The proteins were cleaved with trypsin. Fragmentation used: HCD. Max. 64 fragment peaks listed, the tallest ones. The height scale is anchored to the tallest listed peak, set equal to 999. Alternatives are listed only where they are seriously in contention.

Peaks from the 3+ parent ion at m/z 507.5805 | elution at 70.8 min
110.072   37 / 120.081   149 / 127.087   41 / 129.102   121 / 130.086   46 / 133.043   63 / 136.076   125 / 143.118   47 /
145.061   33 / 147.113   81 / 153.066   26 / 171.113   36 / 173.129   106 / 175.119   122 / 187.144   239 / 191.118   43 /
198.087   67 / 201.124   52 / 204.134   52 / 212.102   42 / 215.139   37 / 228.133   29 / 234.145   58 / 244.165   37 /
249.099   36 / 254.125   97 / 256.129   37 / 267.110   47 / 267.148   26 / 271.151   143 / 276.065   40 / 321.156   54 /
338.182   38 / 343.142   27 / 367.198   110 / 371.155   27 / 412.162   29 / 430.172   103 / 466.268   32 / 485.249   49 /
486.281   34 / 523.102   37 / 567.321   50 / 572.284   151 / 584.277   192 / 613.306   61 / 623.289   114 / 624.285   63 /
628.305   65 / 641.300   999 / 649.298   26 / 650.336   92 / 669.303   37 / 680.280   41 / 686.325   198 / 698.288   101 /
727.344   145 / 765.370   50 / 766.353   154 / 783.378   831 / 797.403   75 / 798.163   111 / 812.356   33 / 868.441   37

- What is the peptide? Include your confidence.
  NRPTDGPPNSFYR (firm, 99%)

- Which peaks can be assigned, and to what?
  imm(F)	120.081
imm(Y)	136.076
y1	175.119
internal PN	212.102
b2-NH3	254.125
b2	271.151
b6++	321.156
y2	338.182
internal PTDG	371.155
y3	485.249
y4	572.284
b5	584.277
a6	613.306
b6-H2O	623.289
b6	641.300
y5-NH3	669.303
y5	686.325
y6-H2O	765.370
y6-NH3	766.353
y6	783.378
Apparently also in the isolation window: EHYPNGVC[+57.0215]TVYGK (3+, m/z 508.57): y1 147.113, y2 204.134, b2 267.110, y3 367.198, b3 430.172, y4 466.268, b6 698.288, y6 727.344